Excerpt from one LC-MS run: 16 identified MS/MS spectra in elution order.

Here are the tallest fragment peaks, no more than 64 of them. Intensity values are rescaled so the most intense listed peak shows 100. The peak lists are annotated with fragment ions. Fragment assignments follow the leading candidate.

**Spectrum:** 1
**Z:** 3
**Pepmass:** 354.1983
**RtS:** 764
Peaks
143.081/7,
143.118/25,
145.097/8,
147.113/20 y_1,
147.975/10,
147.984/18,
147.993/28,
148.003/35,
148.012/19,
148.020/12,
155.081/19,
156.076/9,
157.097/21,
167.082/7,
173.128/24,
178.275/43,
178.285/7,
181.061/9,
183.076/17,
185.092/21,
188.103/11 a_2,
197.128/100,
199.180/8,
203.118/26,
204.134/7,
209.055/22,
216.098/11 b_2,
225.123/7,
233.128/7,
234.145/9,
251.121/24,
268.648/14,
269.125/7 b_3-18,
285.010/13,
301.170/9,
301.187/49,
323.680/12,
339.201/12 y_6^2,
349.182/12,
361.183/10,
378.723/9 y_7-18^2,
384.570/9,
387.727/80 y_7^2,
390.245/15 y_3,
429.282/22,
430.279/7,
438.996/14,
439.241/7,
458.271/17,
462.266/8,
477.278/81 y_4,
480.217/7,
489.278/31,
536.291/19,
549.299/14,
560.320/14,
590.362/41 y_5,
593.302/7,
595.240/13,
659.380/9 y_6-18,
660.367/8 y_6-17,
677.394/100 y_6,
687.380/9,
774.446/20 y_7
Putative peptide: NTAPSLSSRK
Estimated confidence: probable

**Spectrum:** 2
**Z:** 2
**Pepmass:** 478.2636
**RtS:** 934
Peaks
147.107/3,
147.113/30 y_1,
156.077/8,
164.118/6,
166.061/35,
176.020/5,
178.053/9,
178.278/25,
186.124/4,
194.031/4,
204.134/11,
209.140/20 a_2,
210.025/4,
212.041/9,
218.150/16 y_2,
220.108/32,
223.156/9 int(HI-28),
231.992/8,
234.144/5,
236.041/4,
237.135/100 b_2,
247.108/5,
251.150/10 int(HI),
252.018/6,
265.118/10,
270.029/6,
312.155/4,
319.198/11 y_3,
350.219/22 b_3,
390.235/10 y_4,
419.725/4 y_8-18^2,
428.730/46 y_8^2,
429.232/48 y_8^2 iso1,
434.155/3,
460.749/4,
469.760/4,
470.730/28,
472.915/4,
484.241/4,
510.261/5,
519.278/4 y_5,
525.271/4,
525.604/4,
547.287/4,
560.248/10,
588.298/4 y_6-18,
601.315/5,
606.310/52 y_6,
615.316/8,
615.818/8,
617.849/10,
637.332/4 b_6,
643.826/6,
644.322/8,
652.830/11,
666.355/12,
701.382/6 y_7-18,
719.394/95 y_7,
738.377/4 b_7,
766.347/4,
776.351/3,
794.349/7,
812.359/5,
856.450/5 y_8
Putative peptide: VHISEATAK
Estimated confidence: confident

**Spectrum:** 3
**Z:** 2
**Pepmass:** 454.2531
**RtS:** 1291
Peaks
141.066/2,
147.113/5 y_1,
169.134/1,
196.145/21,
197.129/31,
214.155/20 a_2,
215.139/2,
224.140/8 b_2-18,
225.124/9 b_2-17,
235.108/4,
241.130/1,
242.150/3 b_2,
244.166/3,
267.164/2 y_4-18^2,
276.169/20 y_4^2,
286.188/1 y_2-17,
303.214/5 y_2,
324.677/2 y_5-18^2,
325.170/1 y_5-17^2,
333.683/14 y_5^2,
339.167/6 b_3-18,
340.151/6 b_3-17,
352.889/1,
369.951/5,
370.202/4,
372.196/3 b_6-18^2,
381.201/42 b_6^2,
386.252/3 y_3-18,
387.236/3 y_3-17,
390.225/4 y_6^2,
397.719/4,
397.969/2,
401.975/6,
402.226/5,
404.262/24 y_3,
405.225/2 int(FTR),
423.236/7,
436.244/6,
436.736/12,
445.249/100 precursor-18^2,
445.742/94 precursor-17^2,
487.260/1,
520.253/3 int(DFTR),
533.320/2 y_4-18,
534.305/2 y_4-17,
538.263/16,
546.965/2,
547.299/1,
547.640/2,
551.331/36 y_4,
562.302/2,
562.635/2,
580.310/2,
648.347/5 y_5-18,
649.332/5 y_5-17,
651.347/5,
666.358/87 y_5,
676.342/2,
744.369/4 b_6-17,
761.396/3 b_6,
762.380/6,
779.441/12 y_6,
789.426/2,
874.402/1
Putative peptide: QLDFTRK
Estimated confidence: confident

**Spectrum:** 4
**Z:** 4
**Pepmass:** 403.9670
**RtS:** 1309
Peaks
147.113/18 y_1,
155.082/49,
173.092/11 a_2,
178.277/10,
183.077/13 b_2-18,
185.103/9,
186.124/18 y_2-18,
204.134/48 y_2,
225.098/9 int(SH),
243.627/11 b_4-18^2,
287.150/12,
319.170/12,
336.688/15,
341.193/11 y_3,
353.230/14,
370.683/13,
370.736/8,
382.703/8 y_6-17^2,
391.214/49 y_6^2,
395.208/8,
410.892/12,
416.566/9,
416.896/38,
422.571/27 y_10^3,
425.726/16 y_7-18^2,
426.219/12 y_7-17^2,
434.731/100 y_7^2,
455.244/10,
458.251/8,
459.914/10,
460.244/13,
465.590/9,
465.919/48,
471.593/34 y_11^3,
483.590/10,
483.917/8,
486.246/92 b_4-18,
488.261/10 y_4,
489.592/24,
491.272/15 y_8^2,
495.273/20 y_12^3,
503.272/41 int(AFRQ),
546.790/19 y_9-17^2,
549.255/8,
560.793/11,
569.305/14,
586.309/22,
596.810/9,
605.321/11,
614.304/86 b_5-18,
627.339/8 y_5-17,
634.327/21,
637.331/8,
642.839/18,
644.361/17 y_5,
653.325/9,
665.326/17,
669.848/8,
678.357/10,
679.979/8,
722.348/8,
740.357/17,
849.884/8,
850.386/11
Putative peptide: EAFRQLSHRFHGK
Estimated confidence: confident

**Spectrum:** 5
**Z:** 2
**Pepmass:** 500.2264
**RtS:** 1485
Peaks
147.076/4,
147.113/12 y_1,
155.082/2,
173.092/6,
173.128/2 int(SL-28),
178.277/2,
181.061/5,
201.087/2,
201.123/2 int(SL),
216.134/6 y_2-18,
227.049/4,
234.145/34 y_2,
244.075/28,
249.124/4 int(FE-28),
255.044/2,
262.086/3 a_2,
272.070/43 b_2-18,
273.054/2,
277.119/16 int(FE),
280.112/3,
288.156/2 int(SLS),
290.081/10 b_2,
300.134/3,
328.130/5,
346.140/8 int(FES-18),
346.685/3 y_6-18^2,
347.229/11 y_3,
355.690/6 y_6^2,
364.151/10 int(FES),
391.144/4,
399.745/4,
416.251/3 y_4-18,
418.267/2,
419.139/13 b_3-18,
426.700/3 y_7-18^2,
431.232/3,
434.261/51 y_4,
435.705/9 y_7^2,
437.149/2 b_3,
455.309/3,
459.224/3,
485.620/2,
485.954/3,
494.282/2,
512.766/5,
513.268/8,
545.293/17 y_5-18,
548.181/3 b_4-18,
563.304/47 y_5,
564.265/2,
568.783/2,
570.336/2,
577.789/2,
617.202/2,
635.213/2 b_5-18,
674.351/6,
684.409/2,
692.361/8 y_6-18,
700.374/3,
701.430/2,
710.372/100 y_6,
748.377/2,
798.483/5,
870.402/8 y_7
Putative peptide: EC(cam)FESLSK
Estimated confidence: confident

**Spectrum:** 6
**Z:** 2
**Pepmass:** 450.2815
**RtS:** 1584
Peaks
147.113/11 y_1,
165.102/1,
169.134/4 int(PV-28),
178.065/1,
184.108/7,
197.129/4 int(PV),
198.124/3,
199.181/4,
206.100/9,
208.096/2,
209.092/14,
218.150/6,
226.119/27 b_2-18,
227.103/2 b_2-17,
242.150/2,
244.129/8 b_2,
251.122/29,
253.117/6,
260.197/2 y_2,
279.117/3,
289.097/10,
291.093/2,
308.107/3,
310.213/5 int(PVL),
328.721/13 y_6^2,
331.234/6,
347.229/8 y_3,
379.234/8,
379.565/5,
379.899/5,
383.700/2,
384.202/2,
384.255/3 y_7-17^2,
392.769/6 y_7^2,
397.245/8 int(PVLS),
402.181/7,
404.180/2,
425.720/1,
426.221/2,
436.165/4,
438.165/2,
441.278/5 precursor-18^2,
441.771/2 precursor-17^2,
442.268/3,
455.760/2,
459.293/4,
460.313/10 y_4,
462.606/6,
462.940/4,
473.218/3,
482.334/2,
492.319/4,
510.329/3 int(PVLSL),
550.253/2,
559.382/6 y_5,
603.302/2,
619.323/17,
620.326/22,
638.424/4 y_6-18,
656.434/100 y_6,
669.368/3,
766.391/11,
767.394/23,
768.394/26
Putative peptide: DKPVLSLK
Estimated confidence: confident
Probable co-eluting peptide: MFC(cam)QLAK, charge 2, m/z 449.22; its peaks: 218.150 y_2; 279.117 b_2; 331.234 y_3; 459.293 y_4; 619.323 y_5; 766.391 y_6

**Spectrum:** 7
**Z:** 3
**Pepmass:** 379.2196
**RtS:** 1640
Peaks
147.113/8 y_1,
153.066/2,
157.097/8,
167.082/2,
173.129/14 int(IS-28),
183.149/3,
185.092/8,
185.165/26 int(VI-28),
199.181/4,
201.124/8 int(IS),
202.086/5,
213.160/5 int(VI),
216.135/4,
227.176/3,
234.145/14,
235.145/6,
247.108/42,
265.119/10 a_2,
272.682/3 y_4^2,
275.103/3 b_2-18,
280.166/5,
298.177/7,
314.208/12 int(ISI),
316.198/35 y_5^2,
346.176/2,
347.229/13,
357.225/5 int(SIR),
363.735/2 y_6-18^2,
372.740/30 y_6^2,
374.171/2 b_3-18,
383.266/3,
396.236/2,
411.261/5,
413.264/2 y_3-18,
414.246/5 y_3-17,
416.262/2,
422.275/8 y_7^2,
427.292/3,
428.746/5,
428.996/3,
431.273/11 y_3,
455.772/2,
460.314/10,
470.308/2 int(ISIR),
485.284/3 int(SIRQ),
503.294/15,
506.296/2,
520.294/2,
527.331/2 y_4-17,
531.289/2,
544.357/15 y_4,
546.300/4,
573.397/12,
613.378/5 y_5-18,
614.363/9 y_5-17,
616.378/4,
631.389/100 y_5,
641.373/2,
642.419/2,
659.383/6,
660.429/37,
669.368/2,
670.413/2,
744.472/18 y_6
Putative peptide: EYVISIRQK
Estimated confidence: confident

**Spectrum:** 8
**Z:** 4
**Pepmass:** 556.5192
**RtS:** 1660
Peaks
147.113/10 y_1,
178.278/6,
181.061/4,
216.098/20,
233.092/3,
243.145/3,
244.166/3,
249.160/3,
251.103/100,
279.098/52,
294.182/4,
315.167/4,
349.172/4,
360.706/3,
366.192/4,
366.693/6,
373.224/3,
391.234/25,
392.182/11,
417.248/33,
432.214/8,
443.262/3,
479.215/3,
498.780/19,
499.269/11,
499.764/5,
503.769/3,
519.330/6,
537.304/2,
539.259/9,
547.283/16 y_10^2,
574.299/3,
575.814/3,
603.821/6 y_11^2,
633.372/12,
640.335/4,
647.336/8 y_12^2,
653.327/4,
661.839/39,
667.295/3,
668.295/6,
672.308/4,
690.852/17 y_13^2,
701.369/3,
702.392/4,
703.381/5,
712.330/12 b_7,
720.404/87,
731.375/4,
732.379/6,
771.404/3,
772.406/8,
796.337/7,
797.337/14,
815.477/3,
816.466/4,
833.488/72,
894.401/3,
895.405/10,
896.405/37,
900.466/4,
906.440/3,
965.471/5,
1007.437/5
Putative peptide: IHTTSDGMSSISERDLASSTK
Estimated confidence: probable
Probable co-eluting peptide: DYLSNKPFK, charge 2, m/z 556.29; its peaks: 279.098 b_2; 294.182 y_2; 391.234 y_3; 392.182 b_3; 479.215 b_4; 519.330 y_4; 633.372 y_5; 720.404 y_6; 833.488 y_7; 965.471 b_8

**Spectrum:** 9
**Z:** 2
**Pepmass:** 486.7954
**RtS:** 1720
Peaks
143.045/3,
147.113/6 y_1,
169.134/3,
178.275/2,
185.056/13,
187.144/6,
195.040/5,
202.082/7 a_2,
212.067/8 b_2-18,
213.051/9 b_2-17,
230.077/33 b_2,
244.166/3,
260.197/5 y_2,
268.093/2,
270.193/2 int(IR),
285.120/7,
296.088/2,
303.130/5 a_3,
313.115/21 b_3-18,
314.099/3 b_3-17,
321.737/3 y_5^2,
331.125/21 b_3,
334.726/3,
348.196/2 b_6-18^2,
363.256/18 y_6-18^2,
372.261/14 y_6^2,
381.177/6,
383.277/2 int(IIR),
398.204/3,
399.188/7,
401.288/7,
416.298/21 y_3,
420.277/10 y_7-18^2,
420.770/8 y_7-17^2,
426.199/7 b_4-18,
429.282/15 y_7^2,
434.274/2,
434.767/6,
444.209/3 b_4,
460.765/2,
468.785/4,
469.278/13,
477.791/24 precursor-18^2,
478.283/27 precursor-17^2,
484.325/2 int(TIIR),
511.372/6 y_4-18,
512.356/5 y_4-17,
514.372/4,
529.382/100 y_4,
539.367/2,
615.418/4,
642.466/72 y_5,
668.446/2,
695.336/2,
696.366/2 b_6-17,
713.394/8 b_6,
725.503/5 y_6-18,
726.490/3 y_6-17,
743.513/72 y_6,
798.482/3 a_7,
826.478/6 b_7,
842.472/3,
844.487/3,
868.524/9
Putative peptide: DNTIIRLK
Estimated confidence: confident

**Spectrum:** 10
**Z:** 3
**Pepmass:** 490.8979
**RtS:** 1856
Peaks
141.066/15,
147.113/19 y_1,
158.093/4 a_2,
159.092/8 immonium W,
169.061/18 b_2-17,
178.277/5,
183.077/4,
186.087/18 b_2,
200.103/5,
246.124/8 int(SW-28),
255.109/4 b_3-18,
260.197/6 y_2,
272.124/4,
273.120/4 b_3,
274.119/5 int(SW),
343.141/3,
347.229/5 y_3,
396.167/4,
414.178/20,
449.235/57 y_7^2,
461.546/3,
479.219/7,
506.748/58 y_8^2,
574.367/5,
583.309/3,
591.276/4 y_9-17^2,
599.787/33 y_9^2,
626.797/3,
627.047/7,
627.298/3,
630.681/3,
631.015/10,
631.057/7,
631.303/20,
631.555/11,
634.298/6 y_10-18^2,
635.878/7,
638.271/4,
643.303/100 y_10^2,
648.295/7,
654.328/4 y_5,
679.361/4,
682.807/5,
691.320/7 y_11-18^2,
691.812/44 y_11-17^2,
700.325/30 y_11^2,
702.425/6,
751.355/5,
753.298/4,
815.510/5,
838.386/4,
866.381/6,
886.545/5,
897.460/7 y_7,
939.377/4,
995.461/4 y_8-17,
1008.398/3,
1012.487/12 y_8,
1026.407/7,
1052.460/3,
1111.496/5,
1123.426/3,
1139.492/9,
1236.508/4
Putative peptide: ANSWDSRFC(cam)SLK
Estimated confidence: confident

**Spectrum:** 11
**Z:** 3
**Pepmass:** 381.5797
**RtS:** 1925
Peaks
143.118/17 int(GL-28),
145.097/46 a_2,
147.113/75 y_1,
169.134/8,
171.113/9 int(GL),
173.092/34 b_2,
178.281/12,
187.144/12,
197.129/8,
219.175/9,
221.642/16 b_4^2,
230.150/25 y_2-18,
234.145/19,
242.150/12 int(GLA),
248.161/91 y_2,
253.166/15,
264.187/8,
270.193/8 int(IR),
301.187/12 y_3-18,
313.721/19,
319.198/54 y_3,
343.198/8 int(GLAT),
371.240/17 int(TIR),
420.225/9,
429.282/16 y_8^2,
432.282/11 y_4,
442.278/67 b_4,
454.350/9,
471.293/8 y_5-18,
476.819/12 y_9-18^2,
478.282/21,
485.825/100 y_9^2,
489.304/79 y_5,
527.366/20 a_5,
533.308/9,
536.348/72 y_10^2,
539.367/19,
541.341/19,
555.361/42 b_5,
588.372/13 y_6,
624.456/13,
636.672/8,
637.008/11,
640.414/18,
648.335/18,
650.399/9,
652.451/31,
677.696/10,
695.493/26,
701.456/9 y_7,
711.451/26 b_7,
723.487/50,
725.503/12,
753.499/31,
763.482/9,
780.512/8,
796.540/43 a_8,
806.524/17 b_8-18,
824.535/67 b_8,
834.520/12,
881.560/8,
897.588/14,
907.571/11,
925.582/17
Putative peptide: ATIRIVGLATK
Estimated confidence: confident

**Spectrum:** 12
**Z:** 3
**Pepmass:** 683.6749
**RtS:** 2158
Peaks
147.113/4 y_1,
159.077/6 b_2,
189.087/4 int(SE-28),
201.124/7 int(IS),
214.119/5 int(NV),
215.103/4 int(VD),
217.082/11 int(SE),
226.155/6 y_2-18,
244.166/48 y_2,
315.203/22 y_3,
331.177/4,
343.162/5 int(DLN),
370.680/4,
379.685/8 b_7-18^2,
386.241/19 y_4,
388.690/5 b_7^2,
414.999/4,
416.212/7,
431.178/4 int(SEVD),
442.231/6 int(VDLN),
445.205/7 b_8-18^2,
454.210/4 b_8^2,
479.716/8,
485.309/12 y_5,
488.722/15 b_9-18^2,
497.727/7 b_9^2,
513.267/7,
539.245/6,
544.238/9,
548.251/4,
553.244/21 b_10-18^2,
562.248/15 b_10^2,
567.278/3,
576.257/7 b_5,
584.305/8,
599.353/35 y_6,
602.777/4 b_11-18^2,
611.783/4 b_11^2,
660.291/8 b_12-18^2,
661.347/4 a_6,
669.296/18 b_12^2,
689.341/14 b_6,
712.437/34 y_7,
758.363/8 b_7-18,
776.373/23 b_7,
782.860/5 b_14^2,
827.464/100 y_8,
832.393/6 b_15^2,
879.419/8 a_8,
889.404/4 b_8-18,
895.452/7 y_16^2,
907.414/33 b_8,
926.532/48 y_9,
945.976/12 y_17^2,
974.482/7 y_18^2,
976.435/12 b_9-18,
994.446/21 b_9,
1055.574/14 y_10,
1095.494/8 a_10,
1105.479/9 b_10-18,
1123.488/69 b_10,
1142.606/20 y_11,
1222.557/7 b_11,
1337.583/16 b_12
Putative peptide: TGTC(cam)RISMSEVDLNVAAPK
Estimated confidence: confident

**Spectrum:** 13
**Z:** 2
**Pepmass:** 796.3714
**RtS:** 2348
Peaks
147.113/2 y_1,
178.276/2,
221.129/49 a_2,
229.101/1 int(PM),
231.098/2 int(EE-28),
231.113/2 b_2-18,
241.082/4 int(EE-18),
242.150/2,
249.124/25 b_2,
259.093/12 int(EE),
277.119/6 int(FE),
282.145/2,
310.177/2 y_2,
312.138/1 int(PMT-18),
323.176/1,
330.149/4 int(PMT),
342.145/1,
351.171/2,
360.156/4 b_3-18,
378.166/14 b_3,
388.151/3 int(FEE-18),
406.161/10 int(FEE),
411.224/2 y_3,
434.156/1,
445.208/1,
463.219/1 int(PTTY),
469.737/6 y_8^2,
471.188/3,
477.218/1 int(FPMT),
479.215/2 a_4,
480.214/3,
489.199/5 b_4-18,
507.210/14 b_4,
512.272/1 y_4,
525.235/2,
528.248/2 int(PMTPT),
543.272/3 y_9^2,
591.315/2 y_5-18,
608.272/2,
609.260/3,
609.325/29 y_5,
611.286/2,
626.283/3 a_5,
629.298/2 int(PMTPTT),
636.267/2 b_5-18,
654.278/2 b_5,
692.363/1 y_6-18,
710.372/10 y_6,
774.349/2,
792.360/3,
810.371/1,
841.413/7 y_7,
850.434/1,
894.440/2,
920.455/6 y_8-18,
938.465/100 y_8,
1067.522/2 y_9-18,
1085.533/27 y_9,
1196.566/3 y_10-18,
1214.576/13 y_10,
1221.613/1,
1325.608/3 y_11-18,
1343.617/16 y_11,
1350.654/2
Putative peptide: TFEEFPMTPTTYK
Estimated confidence: confident

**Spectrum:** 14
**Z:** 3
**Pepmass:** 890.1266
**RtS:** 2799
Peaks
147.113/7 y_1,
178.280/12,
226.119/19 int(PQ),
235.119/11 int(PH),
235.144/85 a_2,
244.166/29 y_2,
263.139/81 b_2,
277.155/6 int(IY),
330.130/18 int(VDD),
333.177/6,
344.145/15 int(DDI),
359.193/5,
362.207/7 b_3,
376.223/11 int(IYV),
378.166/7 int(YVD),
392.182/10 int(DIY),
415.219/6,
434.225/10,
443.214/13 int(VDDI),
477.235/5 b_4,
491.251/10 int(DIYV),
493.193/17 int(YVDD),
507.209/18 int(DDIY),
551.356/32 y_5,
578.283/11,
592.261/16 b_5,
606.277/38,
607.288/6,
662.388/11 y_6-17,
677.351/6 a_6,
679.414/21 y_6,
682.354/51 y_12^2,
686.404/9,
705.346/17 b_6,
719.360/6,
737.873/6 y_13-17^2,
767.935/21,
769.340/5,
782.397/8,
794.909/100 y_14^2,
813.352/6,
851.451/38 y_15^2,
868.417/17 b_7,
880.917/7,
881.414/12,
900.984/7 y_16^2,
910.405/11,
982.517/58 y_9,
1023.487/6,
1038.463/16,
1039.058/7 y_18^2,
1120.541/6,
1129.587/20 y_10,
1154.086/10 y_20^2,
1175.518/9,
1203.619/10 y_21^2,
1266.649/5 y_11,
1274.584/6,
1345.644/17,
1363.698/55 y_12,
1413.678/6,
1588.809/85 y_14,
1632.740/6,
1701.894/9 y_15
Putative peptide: VYVDDIYVIPQPHFSTDQPPLPK
Estimated confidence: confident

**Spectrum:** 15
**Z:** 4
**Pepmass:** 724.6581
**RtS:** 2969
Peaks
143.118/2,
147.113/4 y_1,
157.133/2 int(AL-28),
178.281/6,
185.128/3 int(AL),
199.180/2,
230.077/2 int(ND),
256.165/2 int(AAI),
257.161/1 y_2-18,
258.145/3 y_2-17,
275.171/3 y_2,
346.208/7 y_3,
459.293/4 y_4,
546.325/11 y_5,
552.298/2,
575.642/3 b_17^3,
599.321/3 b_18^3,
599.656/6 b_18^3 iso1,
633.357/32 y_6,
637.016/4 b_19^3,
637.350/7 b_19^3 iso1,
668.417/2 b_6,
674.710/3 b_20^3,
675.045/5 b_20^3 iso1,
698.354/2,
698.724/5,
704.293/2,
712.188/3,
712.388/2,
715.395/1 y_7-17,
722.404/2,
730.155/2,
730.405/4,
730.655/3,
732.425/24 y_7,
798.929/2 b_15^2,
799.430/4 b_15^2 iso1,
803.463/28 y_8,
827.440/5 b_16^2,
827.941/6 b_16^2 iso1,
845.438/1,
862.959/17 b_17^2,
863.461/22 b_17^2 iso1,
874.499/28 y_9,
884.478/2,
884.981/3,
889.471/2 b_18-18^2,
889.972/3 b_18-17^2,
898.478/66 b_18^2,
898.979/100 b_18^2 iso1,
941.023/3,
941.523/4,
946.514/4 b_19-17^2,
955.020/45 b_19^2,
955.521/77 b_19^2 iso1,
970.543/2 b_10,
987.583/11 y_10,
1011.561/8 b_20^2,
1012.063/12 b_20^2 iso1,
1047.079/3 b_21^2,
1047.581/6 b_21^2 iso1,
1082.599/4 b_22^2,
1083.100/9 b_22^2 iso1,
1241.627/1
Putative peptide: KPMVVLGSSALQRNDGAAILAAVSSIAQK
Estimated confidence: confident

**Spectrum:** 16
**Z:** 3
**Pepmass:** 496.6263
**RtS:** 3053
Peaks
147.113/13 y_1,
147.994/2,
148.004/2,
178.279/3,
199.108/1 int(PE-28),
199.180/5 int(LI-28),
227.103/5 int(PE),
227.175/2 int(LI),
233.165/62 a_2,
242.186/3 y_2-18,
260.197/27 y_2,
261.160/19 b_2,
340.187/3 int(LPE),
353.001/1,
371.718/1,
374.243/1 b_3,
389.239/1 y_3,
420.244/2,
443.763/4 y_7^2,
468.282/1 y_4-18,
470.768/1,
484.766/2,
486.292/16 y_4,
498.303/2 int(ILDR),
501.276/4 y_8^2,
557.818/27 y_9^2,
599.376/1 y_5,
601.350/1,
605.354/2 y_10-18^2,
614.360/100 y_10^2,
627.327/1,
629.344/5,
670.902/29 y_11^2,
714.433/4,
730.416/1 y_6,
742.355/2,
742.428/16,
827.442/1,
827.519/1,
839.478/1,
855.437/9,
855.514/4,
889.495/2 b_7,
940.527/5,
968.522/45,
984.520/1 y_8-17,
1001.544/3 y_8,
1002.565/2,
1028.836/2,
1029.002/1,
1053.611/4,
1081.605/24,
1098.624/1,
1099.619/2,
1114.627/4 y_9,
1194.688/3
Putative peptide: FLILDRMLPELK
Estimated confidence: confident

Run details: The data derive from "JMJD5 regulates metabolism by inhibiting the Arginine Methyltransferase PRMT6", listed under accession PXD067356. The study covers Homo sapiens and Mus musculus. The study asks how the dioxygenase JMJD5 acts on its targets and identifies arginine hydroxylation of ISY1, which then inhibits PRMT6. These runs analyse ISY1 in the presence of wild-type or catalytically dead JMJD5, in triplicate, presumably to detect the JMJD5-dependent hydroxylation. Sample details: genotype: JMJD5 catalytically dead mutant. Protein digestion was performed with trypsin. For these measurements the instrument was Orbitrap Fusion Lumos and fragmentation was done by HCD.